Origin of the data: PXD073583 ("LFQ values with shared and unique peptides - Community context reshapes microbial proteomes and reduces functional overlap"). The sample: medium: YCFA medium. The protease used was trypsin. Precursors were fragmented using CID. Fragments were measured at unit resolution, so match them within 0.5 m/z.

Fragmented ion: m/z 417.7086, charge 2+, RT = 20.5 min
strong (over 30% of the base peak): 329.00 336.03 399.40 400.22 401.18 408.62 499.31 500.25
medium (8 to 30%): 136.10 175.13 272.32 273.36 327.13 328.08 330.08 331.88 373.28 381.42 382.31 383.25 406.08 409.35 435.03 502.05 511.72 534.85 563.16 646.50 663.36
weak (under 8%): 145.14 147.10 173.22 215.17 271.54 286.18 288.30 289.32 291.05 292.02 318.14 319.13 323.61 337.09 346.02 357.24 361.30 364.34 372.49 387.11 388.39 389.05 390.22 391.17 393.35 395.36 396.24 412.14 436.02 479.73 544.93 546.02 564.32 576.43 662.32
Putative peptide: DGYVQPR (confidence 95%)
Modifications: none; Formula: C36H55N11O12; Matched intensity: 49%; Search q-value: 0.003
Peak identities: imm. Y at 136.10, a2 at 145.14, y1 at 175.13, y2 at 272.32, b3-H2O at 318.14, y5 2+ at 331.88, b3 at 336.03, y3-H2O at 382.31, y3 at 400.22, precursor-H2O 2+ at 408.62, b4 at 435.03, b4 iso1 at 436.02, y4 at 499.31, y4 iso1 at 500.25, b5 at 563.16, y5 at 662.32